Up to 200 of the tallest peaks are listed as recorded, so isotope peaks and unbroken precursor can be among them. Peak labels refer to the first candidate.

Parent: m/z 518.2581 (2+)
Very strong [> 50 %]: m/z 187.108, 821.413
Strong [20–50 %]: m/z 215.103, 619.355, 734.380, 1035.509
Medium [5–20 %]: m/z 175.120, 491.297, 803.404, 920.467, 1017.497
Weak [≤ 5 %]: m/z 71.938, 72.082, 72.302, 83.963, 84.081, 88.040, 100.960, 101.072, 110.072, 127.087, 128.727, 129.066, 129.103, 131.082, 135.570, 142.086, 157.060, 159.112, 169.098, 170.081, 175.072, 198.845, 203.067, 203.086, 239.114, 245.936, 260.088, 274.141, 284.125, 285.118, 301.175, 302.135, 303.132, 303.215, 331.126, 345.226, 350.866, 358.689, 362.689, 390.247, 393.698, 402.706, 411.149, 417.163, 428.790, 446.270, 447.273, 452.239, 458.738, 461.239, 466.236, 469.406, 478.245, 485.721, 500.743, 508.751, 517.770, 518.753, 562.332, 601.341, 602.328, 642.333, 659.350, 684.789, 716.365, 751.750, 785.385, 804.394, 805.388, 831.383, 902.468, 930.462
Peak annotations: y1 175.12 | y2 303.22 | y3 390.25 | y4 491.30 | y5 562.33 | y6 619.36 | y7 734.38 | y8 821.41 | b2 215.10 | b3 302.14 | b4 417.16 | y6-H2O 601.34 | y6-NH3 602.33 | y6-H2O^2+ 301.18 | y7-H2O 716.37 | y7-H2O^2+ 358.69 | y8-H2O 803.40 | y8-NH3 804.39 | y9-H2O 902.47 | b3-H2O 284.13 | a1 88.04 | a2 187.11 | a3 274.14 | p 1035.51 | internal-GA-CO 101.07 | internal-GA 129.07 | internal-SD-CO 175.07 | internal-SD 203.07 | internal-SDG 260.09 | internal-SDGA 331.13 | Imm-V 72.08 | Imm-K-NH3 84.08
ID: DVSDGATSKR
Estimated confidence: confident
Next best: n/a
Modifications: none
Calculated mass: 1034.4993 Da
Mass error: +2.3 ppm
Cleavages seen: 8 of 9
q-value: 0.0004
Observed mass: 1034.502 Da
Order taken from the database: D1-V2

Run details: Species of origin: Homo sapiens. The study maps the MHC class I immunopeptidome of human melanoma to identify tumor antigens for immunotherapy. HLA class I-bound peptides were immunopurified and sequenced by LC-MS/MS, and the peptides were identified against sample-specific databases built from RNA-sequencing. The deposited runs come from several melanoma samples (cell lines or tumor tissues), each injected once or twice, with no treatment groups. Take into account that no protease digestion was applied to these peptides. Mass spectrometer: orbitrap.